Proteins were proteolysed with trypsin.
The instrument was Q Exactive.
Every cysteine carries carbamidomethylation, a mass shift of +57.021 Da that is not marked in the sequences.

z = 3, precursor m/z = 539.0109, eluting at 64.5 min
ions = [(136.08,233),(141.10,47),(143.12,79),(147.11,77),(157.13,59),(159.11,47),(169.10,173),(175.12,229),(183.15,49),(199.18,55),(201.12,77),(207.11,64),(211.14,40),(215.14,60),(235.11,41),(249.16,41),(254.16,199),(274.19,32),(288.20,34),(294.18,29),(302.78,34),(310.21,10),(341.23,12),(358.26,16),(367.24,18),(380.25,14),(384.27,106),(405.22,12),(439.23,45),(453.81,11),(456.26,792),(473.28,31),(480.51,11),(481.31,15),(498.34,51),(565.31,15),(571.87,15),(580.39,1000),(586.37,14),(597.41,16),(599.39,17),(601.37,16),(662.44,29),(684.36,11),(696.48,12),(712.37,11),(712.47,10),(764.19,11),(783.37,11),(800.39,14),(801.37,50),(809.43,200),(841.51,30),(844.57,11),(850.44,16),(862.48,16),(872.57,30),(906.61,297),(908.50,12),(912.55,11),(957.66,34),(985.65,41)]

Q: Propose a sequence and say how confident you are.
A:
  RLADPRPIVVPILR 0.99

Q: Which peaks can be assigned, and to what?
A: y10++ (580.39) | b4 (456.26) | y8 (906.61) | y1 (175.12) | int(PR) (254.16) | y4 (498.34) | int(PI-CO) (183.15) | b4-NH3 (439.23) | int(PI) (211.14) | y2 (288.20) | int(PRPIVV) (662.44) | int(RPI) (367.24) | y5 (597.41) | y10-NH3++ (571.87) | y4-NH3 (481.31) | b3 (341.23) | y6 (696.48) | y8++ (453.81) | int(PIV) (310.21)

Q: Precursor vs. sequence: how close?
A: Computed m/z 539.0104, giving +1.0 ppm error.

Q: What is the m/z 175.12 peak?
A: The peak at m/z 175.12 belongs to y1, i.e. the last residue (R), charge 1+.

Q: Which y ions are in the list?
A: y1, y2, y4, y5, y6, y8 and y10.

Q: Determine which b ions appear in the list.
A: b3 and b4.